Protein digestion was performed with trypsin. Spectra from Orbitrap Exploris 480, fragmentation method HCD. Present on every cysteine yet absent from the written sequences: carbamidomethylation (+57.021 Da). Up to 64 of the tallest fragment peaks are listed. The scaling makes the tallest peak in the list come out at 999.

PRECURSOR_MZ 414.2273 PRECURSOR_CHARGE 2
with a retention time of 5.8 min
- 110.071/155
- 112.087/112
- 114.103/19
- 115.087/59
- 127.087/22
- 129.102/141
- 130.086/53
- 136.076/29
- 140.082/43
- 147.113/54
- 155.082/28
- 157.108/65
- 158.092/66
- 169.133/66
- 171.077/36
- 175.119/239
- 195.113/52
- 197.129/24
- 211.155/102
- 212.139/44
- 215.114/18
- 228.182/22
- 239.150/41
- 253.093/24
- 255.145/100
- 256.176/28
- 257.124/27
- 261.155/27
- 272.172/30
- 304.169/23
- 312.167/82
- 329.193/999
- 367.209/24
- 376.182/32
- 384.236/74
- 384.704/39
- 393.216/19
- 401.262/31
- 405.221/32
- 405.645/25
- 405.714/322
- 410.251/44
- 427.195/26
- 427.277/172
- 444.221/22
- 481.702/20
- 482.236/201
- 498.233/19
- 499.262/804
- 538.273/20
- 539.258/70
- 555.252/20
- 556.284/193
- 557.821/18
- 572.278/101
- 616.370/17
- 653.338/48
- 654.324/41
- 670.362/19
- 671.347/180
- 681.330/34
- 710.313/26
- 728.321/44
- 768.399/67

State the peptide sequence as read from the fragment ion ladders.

Since the precursor at m/z 414.2273 has charge 2+, its neutral mass is 826.440 Da.

y ions in order from the C-terminus, measured from water plus a proton (19.018):
y1 175.119: +156.101 = R
y2 272.172: +97.053 = P
y3 329.193: +57.021 = G
y4 444.221: +115.028 = D
y5 572.278: +128.057 = Q
y6 671.347: +99.069 = V
Interval from the last y ion to the full peptide (MH+): 156.10 = R

In the b series, reading runs from the N-terminus and begins at a proton (1.007):
b2 256.176: +255.169 = a gap, perhaps R + V
b3 384.236: +128.060 = Q
b4 499.262: +115.026 = D
b5 556.284: +57.022 = G
b6 653.338: +97.054 = P
Difference between MH+ less water and the last b ion: 156.10 = R

The peptide that matches is RVQDGPR, with a calculated mass of 826.441 Da.

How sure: near certain
Fragment ions: y1 = 175.12 | y2 = 272.17 | y3 = 329.19 | y4 = 444.22 | y5 = 572.28 | y6 = 671.35 | b2 = 256.18 | b3 = 384.24 | b4 = 499.26 | b5 = 556.28 | b6 = 653.34 | y1-H2O = 157.11 | y1-NH3 = 158.09 | y2-NH3 = 255.15 | y3-NH3 = 312.17 | y4-NH3 = 427.20 | y5-NH3 = 555.25 | y6-NH3 = 654.32 | b2-NH3 = 239.15 | b3-NH3 = 367.21 | b4-NH3 = 482.24 | b5-H2O = 538.27 | b5-NH3 = 539.26 | a2 = 228.18 | prec-H2O^2 = 405.22 | prec-NH3^2 = 405.71 | internal-GP-CO = 127.09 | internal-GP = 155.08 | immonium R-NH3 = 112.09